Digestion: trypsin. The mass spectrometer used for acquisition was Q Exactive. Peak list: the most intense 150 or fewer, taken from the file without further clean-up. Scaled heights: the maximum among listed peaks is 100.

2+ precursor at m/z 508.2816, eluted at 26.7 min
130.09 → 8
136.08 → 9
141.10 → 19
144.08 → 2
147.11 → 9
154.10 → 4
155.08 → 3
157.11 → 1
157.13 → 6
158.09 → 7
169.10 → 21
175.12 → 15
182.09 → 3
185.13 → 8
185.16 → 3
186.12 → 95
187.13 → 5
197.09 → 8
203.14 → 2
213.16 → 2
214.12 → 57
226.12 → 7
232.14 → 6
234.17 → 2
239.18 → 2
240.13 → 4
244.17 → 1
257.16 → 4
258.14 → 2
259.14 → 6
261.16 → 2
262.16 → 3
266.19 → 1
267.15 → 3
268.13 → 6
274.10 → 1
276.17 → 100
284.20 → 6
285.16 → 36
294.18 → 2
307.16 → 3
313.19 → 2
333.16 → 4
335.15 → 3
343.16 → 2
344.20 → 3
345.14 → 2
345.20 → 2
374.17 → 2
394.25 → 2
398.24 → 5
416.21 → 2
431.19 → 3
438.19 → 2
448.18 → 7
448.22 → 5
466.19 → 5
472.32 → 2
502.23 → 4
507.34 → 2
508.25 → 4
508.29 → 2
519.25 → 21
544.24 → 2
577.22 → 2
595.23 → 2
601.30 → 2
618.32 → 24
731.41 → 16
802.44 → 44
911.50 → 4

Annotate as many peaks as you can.
175.12 = y1 +R, 276.17 = y2 +T, 448.22 = y4 +GD, 519.25 = y5 +A, 618.32 = y6 +V, 731.41 = y7 +L, 802.44 = y8 +A, 214.12 = b2 +NV, 285.16 = b3 +A, 398.24 = b4 +L, 157.11 = y1-H2O, 158.09 = y1-NH3, 259.14 = y2-NH3, 374.17 = y3-NH3, 431.19 = y4-NH3, 502.23 = y5-NH3, 601.30 = y6-NH3, 197.09 = b2-NH3, 267.15 = b3-H2O, 268.13 = b3-NH3, 186.12 = a2, 257.16 = a3, 157.13 = internal-AL-CO, 185.13 = internal-AL, 185.16 = internal-LV-CO, 213.16 = internal-LV, 274.10 = internal-GDT, 284.20 = internal-VAL, 343.16 = internal-VAGD, 345.14 = internal-AGDT, 187.13 = a2 isotope

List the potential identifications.
NVALVAGDTR
Confidence: almost certain

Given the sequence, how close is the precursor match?
We calculate m/z 508.2802, so the error is +2.8 ppm.